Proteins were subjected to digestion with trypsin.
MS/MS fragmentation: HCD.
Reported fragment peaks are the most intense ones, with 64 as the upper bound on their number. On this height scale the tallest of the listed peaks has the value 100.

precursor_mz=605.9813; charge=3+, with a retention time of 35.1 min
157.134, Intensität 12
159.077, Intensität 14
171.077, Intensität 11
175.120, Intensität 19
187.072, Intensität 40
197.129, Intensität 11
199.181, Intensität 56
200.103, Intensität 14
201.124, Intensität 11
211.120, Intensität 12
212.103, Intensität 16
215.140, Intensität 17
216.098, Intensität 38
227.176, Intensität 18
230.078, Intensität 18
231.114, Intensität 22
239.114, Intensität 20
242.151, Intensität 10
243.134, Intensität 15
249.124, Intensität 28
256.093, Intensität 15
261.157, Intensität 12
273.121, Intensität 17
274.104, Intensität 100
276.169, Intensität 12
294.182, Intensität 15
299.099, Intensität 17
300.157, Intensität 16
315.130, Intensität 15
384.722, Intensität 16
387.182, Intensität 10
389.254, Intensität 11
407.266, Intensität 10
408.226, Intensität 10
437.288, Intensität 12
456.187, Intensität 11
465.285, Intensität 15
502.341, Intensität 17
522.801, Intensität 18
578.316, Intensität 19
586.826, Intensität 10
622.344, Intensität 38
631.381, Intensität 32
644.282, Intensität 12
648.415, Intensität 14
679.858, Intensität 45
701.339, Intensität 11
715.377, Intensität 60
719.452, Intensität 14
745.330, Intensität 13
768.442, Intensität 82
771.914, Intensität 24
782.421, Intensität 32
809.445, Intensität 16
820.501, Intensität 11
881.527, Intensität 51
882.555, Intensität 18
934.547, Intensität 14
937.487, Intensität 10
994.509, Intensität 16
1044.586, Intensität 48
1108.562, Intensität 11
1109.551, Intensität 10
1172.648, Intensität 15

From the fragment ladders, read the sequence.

Precursor: m/z 605.9813; charge: 3+; neutral mass: 1814.922 Da.

The y-ion series, read from the C-terminus, with a start of 19.018 (water plus a proton):
y1 175.120: +156.102 = R
y2 276.169: +101.049 = T
y3 389.254: +113.085 = L/I
y4 502.341: +113.087 = L/I
y5 631.381: +129.040 = E
y6 768.442: +137.061 = H
y7 881.527: +113.085 = L/I
y8 1044.586: +163.059 = Y
y9 1172.648: +128.062 = Q
Last y ion to whole peptide (MH+): 643.28 = residues not identified by this step

b series (read from the N-terminus; start 1.007, a proton):
b? 274.104: +273.097 = a mass that would fit C(+57.02) + L/I, or S + W
b? 387.182: +113.078 = L/I
b? 644.282: +257.100 = a mass that would fit A + W, or C(+57.02) + P, or E + Q

So far the sequence reads {273.097}L{257.100}QYLHELLTR, with masses in place of the unread parts. Each L may be isoleucine.

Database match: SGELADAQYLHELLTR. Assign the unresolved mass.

273.097 Da is SGE, whose residues add up to 273.096.
257.100 Da is ADA, whose residues add up to 257.101.
The peptide's calculated mass is 1814.916 Da.

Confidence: 0.99
Peaks accounted for: 159.077: internal-GE-CO; 175.120: y1; 187.072: internal-GE; 197.129: internal-LT-H2O; 199.181: internal-LL-CO; 200.103: internal-AQ; 215.140: internal-LT; 227.176: internal-LL; 243.134: internal-EL; 256.093: b3-H2O; 274.104: b3; 276.169: y2; 300.157: internal-GEL; 315.130: internal-DAQ; 384.722: y6++; 387.182: b4; 389.254: y3; 502.341: y4; 522.801: y8++; 578.316: y9-NH3++; 586.826: y9++; 622.344: y10++; 631.381: y5; 644.282: b7; 679.858: y11++; 715.377: y12++; 768.442: y6; 771.914: y13++; 881.527: y7; 1044.586: y8; 1172.648: y9